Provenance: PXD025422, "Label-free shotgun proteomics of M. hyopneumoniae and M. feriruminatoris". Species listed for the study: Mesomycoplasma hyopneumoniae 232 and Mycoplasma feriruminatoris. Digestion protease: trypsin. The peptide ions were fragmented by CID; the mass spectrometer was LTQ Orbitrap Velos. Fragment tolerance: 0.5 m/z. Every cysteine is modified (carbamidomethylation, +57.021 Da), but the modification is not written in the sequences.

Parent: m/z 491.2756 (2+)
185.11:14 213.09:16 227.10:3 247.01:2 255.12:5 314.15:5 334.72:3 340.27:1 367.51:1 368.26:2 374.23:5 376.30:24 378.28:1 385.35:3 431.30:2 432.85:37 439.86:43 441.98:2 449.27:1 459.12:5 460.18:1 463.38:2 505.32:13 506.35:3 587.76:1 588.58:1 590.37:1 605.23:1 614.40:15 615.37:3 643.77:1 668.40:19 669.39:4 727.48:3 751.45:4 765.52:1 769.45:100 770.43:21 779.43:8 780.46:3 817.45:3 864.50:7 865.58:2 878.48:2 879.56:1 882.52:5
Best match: VLTYMGGLK (confident, 99%)
PTMs: none
Formula: C45H76N10O12S
Theoretical neutral mass: 980.5365 Da
Precursor mass error: +0.2 ppm
Matched intensity: 72%
Bonds covered: 5 of 8
From protein: Fructose-bisphosphate aldolase (fba, Q602D6)
Observed mass: 980.537 Da
Order not shown by the fragments: G6-K9
What each peak is: y4 (374.23), y5 (505.32), y6 (668.40), y6++ (334.72), y7 (769.45), y7++ (385.35), y8 (882.52), y8++ (441.98), b2 (213.09), b3 (314.15), y7-H2O (751.45), y7-H2O++ (376.30), y8-H2O (864.50), y8-H2O++ (432.85), b5-H2O (590.37), b8-H2O (817.45), a2 (185.11), y5 13C (506.35), y6 13C (669.39), y7 13C (770.43), y8-H2O 13C (865.58)